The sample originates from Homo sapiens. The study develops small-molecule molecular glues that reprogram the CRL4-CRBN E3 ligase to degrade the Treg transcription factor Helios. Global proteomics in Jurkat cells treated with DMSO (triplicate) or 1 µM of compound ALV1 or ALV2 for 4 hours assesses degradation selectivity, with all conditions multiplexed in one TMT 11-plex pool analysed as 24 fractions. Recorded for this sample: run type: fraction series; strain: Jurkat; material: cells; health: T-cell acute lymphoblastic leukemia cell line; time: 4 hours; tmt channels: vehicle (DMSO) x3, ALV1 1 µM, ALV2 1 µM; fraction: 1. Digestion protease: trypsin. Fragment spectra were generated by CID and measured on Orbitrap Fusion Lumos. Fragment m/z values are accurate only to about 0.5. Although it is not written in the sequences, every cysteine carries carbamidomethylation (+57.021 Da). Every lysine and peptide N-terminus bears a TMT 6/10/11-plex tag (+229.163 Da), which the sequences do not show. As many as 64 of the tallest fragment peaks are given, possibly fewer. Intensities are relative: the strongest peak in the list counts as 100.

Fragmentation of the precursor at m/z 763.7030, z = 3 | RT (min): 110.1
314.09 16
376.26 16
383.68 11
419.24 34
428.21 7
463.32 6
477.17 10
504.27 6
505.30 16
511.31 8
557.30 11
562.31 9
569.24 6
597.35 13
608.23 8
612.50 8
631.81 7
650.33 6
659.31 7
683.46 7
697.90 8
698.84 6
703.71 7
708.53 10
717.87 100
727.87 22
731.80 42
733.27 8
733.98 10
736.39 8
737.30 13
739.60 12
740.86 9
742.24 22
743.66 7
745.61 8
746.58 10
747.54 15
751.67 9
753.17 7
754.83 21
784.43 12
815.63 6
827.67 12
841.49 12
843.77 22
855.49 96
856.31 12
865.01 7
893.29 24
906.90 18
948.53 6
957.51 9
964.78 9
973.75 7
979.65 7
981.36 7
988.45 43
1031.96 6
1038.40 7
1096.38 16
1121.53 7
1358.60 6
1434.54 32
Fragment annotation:
314.09 → y3
477.17 → y4
608.23 → y5
737.30 → y6
981.36 → y8
1096.38 → y9
1434.54 → y12
717.87 → y12^2+
753.17 → y13^2+
511.31 → b3
612.50 → b4
683.46 → b5
784.43 → b6
855.49 → b7
597.35 → b10^2+
841.49 → b14^2+
906.90 → b15^2+
988.45 → b16^2+
1031.96 → b17^2+
979.65 → b16-H2O^2+
856.31 → b7 isotope
Matches:
  APLTATAPQLDDEEMYSAH, probability 0.99
Modified residues: only the fixed ones
Error: +1.7 ppm
Protein: Marginal zone B- and B1-cell-specific protein (MZB1, Q8WU39)
Residues: 25-43
Protein's organism: Homo sapiens
Neutral mass: 2288.087 Da
Peptide ends: one end was not made by the enzyme
Order not fixed by the main ion series: A1-L3, P8-L10, D12-E13, A18-H19